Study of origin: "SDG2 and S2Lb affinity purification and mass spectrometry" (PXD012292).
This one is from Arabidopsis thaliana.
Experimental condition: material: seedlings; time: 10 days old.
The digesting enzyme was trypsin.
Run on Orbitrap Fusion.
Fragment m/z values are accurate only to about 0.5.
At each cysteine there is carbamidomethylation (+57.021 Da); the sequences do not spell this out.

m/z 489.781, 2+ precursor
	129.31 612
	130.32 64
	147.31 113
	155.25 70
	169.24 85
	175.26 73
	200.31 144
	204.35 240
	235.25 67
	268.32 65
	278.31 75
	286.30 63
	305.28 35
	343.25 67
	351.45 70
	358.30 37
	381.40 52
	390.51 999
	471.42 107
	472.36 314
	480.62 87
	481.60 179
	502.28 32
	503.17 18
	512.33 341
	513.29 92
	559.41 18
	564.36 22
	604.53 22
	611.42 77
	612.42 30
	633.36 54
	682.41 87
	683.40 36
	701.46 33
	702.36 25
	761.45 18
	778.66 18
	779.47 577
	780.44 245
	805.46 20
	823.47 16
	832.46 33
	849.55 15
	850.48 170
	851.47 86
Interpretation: KAPAVPHMK
How sure: 99%
PTMs: none; Bonds covered: 8 of 8; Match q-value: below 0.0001; Source protein: (thale cress) hypothetical protein (AXX17_At1g03340, A0A178WEF3); Species: Arabidopsis thaliana
What each peak is: {"y7++": 390.51, "y1-H2O": 129.31, "y7": 779.47, "y4": 512.33, "y7 isotope": 780.44, "precursor-NH3++": 481.60, "y8": 850.48, "b2": 200.31, "y1": 147.31, "y4 isotope": 513.29, "precursor-H2O++": 480.62, "y6": 682.41, "y8 isotope": 851.47, "y5": 611.42, "y2": 278.31, "b7": 701.46, "b8": 832.46, "y5 isotope": 612.42, "b6": 564.36, "y7-H2O": 761.45}